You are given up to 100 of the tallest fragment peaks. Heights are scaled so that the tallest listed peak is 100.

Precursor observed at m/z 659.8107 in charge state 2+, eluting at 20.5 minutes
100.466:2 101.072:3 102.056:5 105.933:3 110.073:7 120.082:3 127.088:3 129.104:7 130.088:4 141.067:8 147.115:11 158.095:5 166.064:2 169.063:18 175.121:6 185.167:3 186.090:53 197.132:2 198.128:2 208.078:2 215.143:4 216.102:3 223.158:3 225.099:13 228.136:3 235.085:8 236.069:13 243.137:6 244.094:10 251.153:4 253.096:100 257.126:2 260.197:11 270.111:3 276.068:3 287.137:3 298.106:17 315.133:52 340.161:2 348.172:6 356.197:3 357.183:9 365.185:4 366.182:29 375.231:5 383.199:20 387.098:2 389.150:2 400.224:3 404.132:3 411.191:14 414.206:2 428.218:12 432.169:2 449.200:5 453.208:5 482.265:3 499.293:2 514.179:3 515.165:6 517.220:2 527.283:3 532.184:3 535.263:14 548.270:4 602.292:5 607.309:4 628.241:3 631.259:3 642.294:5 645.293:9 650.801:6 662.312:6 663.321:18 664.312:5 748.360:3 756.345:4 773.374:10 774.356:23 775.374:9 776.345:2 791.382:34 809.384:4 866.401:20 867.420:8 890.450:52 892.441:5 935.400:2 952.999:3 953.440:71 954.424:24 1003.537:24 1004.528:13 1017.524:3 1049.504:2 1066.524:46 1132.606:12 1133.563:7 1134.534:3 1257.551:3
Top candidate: DHLSGFNVC[+57.0215]NR, 99%
PTMs: carbamidomethylation on C9
Formula: C54H83N19O18S
Error: +14.0 ppm
Share of listed intensity explained: 35%
Cleavage: one end was not made by the enzyme
Residues the ladder does not order: C9-N10
Assigned peaks: imm. H (110.073), imm. F (120.082), y1-NH3 (158.095), y1 (175.121), a2 (225.099), b2-H2O (235.085), b2 (253.096), b3-H2O (348.172), b3 (366.182), y3-NH3 (432.169), y3 (449.200), b4 (453.208), y4 (548.270), y10²⁺ (602.292), y5-NH3 (645.293), p-H2O²⁺ (650.801), y5 (662.312), y6 (809.384), y7 (866.401), y8 (953.440), y9-NH3 (1049.504), y9 (1066.524)

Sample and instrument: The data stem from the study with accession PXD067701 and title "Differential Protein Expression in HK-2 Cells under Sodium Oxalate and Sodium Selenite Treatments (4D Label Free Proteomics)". The sample was prepared from Homo sapiens. Recorded for this sample: strain: HK-2; material: cells; treatment: sodium oxalate. Proteins were proteolysed with trypsin. For these measurements the instrument was Q Exactive and fragmentation was done by HCD.